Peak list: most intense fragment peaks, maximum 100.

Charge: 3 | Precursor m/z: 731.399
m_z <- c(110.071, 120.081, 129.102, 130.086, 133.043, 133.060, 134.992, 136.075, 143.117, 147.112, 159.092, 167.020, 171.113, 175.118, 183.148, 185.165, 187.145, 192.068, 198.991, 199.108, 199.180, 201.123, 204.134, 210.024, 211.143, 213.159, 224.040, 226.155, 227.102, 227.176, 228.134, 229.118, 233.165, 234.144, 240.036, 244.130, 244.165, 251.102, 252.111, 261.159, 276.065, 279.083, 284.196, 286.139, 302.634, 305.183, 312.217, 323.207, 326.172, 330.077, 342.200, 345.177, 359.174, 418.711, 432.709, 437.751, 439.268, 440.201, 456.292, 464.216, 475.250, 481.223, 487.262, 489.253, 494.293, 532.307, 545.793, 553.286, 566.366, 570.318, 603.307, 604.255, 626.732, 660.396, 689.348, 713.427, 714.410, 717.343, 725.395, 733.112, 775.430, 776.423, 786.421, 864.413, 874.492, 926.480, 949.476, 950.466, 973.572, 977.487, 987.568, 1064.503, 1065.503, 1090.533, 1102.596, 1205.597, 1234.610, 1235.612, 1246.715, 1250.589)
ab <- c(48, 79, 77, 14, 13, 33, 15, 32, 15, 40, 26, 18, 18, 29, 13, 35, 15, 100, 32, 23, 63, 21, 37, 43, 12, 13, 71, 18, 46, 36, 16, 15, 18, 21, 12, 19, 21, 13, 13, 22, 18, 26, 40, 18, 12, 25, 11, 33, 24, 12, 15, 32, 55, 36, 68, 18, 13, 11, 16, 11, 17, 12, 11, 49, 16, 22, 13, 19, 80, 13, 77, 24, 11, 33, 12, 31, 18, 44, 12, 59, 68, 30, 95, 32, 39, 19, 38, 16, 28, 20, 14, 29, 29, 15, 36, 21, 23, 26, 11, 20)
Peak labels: 110.071 is immonium H; 120.081 is immonium F; 129.102 is y1-H2O; 130.086 is y1-NH3; 147.112 is y1; 201.123 is y4-NH3(2+); 204.134 is y2; 302.634 is b6(2+); 305.183 is y3; 342.200 is internal LLD; 359.174 is b7(2+); 432.709 is b8(2+); 437.751 is y8(2+); 489.253 is b9(2+); 494.293 is y9(2+); 532.307 is y5; 545.793 is b10(2+); 603.307 is b11(2+); 604.255 is b6; 660.396 is y6; 689.348 is a7; 717.343 is b7; 725.395 is precursor-H2O(3+); 775.430 is y7; 864.413 is b8; 874.492 is y8; 977.487 is b9; 987.568 is y9; 1102.596 is y10; 1205.597 is b11
Best candidate: GGTHNHLFLLDLVDKNLTGK (secure)
Modified residues: none
Calculated mass: 2191.1750 Da
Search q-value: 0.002
Precursor neutral mass: 2191.175 Da
Termini: one end was not made by the enzyme

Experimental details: Protease: trypsin. The instrument used was Q Exactive HF.